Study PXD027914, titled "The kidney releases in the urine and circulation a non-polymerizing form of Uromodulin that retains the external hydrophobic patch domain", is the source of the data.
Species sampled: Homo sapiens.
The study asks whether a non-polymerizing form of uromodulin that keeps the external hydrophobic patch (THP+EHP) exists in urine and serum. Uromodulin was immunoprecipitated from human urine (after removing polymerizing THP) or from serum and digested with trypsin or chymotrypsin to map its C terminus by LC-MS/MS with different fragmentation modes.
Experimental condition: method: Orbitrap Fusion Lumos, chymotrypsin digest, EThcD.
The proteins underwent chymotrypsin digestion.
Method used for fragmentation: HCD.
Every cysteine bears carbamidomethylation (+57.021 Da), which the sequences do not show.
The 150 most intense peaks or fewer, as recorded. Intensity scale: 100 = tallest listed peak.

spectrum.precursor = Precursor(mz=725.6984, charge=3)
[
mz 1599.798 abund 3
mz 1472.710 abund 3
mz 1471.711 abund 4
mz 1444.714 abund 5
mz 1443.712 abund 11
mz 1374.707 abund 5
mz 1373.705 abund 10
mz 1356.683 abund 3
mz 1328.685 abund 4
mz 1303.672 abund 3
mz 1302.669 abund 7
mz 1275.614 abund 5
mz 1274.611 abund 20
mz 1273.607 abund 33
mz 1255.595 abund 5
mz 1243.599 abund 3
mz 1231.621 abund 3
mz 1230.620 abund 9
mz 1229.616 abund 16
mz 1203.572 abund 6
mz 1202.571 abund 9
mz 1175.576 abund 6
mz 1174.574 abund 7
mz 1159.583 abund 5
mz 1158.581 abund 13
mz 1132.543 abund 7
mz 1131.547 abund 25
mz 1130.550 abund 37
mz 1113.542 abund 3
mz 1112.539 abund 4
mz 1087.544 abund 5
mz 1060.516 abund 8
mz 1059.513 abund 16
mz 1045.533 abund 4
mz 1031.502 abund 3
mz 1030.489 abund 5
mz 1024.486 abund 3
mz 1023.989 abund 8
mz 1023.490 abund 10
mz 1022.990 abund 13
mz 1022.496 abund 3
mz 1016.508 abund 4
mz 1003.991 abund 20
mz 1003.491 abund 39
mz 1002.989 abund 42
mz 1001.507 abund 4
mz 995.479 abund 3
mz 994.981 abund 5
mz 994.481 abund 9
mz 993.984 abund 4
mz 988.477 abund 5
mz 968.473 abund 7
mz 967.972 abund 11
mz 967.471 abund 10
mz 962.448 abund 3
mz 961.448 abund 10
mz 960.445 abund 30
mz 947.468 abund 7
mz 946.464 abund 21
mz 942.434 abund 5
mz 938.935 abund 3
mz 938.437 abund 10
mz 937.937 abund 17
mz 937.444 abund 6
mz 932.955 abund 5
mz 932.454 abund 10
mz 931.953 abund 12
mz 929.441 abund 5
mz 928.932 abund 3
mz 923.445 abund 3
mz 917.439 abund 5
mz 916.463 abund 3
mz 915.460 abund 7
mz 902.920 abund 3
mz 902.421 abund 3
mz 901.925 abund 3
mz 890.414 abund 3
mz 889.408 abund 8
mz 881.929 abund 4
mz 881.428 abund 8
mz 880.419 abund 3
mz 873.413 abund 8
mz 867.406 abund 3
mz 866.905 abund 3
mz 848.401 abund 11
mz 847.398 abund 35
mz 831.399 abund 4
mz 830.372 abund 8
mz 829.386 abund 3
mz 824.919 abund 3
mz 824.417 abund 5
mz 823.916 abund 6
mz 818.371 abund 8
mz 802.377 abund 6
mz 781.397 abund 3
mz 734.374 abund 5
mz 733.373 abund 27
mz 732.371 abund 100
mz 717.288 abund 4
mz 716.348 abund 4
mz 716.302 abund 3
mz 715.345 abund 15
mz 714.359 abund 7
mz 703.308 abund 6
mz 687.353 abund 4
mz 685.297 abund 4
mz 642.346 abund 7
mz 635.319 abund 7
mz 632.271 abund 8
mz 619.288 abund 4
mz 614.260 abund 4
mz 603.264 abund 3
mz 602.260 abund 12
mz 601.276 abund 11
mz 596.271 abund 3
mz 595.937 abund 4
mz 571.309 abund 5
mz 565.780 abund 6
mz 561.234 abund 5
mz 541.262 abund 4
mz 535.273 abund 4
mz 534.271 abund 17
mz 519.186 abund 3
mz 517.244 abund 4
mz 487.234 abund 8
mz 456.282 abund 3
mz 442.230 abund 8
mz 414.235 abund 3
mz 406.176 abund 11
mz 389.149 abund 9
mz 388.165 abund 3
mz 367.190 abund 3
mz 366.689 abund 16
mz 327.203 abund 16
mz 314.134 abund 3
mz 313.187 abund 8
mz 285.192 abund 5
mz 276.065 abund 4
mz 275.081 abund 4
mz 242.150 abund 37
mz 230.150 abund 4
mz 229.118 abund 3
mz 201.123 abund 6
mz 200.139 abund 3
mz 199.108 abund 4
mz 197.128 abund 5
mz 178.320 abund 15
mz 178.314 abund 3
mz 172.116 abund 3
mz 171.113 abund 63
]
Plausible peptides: {"AVAATDCIAKEVVDPTKCNL": "99%"}
Mods: only the fixed ones | Calculated mass: 2174.0711 Da | Explained intensity: 68% | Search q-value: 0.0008 | Protein: Alpha-2-HS-glycoprotein (AHSG, P12763) | Protein's organism: Bos taurus | Precursor neutral mass: 2174.073 Da | Residues the ladder does not order: A1-V2, C7-I8, C18-N19
Peaks accounted for:
171.113 b(2)
172.116 b(2) M+1
199.108 int. PT
200.139 int. AK
229.118 y(2)-NH3
230.150 int. TK
242.150 b(3)
275.081 int. CN
276.065 int. DC
285.192 a(4)
313.187 b(4)
314.134 int. DPT
327.203 int. PTK
366.689 y(6)^2
367.190 y(6)^2 M+1
388.165 y(3)-H2O
389.149 y(3)-NH3
406.176 y(3)
414.235 b(5)
442.230 int. DPTK
456.282 int. KEVV
487.234 int. PTKC
517.244 y(4)-NH3
534.271 y(4)
535.273 y(4) M+1
565.780 b(11)^2
601.276 int. PTKCN
635.319 y(5)
687.353 y(12)^2
714.359 y(6)-H2O
715.345 y(6)-NH3
716.348 y(6)-NH3 M+1
732.371 y(6)
733.373 y(6) M+1
734.374 y(6) M+2
802.377 b(8)
823.916 y(14)^2
824.417 y(14)^2 M+1
824.919 y(14)^2 M+2
829.386 y(7)-H2O
830.372 y(7)-NH3
847.398 y(7)
848.401 y(7) M+1
873.413 b(9)
881.428 y(15)^2
881.929 y(15)^2 M+1
923.445 y(16)-NH3^2
929.441 y(8)-NH3
931.953 y(16)^2
932.454 y(16)^2 M+1
932.955 y(16)^2 M+2
946.464 y(8)
947.468 y(8) M+1
967.471 y(17)^2
967.972 y(17)^2 M+1
968.473 y(17)^2 M+2
993.984 y(18)-H2O^2
994.481 y(18)-NH3^2
994.981 y(18)-NH3^2 M+1
995.479 y(18)-NH3^2 M+2
1001.507 b(10)
1002.989 y(18)^2
1003.491 y(18)^2 M+1
1003.991 y(18)^2 M+2
1022.496 b(19)^2
1045.533 y(9)
1112.539 b(11)-H2O
1113.542 b(11)-H2O M+1
1130.550 b(11)
1131.547 b(11) M+1
1132.543 b(11) M+2
1174.574 y(10)
1175.576 y(10) M+1
1229.616 b(12)
1230.620 b(12) M+1
1231.621 b(12) M+2
1302.669 y(11)
1303.672 y(11) M+1
1328.685 b(13)
1356.683 y(12)-NH3
1373.705 y(12)
1374.707 y(12) M+1
1443.712 b(14)
1444.714 b(14) M+1